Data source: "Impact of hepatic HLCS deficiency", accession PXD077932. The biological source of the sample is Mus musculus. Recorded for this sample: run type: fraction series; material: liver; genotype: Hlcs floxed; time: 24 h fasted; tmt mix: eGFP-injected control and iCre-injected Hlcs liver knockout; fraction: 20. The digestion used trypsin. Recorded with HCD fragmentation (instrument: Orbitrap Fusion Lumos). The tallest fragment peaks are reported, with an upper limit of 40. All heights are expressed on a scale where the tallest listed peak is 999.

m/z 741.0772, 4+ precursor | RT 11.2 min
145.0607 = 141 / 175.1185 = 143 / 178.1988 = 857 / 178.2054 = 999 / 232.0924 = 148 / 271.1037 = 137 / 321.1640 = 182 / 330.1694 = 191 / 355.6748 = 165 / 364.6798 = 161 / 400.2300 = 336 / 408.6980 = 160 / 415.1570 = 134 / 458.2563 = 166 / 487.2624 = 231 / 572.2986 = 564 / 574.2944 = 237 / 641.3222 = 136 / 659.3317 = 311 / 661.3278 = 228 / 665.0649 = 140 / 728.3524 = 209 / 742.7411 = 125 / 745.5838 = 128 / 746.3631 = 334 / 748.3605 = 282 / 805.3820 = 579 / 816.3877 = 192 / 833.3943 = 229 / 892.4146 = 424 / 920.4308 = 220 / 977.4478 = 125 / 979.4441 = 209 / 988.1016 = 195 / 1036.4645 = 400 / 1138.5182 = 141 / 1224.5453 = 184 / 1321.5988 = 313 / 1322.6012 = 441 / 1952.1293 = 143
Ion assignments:
175.12: y1
400.23: y4
487.26: y5
574.29: y6
661.33: y7
748.36: y8
805.38: y9
892.41: y10
979.44: y11
1036.46: y12
1224.55: y14
1321.60: y15
458.26: b4
572.30: b5
659.33: b6
746.36: b7
833.39: b8
920.43: b9
977.45: b10
641.32: b6-H2O
728.35: b7-H2O
145.06: int. SG
232.09: int. SSG
1322.60: y15+i
Proposed sequence: (tmt)-GGGGNSSSSGSGSGSGSGSPSTGSSGSSSSPGAR, 99%
Mass error: +0.6 ppm; Bond coverage: 19 of 33; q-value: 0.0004; Neutral mass: 2960.280 Da; Order not shown by the fragments: G1-G4, S11-S19, S21-T22, P31-A33